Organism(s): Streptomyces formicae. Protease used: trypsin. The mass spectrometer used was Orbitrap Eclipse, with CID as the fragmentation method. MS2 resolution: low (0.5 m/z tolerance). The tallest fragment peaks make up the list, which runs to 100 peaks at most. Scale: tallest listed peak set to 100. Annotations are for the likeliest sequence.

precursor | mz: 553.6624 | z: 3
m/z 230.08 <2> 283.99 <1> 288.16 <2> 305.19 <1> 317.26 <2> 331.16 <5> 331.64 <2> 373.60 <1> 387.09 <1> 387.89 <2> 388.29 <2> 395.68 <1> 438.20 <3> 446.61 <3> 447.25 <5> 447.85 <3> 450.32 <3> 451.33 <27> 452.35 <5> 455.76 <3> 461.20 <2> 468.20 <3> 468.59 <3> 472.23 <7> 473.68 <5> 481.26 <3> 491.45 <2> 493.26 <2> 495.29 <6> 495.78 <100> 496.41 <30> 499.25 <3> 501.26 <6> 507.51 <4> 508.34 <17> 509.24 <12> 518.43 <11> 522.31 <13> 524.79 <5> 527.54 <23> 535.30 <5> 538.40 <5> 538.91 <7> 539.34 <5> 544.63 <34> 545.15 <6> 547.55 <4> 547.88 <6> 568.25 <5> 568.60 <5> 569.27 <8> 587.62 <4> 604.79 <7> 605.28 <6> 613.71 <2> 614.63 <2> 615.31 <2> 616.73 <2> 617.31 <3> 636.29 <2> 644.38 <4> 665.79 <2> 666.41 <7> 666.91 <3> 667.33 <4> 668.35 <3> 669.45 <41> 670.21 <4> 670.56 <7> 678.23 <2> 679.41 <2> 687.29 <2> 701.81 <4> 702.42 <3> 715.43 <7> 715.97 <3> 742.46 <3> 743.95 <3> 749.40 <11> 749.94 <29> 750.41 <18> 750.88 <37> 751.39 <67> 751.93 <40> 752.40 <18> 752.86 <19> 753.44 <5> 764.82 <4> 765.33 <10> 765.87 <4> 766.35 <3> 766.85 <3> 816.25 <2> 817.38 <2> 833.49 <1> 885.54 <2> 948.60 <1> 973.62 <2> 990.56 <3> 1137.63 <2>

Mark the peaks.
y1+ +K(+304.21): 451.33
y2+ +A: 522.31
y3+ +F: 669.45
y5+ +TD: 885.54
b1+ +(+304.21)-R: 461.20
b6+: 990.56
b6++: 495.78
b7++ +F: 569.27
b3-NH3+: 644.38
y1+ 13C: 452.35

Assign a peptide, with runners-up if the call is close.
1) (+304.21)-RAELTDFAK(+304.21): 99%